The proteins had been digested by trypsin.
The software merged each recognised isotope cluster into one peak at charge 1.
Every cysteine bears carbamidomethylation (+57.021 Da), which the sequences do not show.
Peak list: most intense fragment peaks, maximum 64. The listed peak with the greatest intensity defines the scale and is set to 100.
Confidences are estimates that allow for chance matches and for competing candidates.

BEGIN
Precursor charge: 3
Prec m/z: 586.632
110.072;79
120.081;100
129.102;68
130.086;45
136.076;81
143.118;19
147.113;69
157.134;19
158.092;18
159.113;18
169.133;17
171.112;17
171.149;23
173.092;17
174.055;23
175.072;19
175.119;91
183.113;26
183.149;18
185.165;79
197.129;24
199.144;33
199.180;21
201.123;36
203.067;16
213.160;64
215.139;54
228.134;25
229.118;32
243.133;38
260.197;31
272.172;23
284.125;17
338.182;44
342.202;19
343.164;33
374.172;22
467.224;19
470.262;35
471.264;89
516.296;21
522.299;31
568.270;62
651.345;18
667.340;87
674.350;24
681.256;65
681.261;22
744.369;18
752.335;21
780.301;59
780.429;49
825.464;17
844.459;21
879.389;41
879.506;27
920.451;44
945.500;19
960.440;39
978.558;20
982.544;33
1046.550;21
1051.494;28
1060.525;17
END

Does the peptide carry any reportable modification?
No, nothing to report.

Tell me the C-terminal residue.
Arginine [R].

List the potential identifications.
{"HENENGVVVLVTEYR": "99%"}

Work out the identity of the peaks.
175.119 -> y1, 667.340 -> y5, 136.076 -> immonium Y, 110.072 -> immonium H, 681.256 -> b6, 568.270 -> y4, 780.429 -> y6, 338.182 -> y2, 879.389 -> b8, 960.440 -> b9-H2O, 978.558 -> y8, 467.224 -> y3, 158.092 -> y1-NH3

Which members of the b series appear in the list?
b6 and b8.

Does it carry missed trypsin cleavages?
Zero.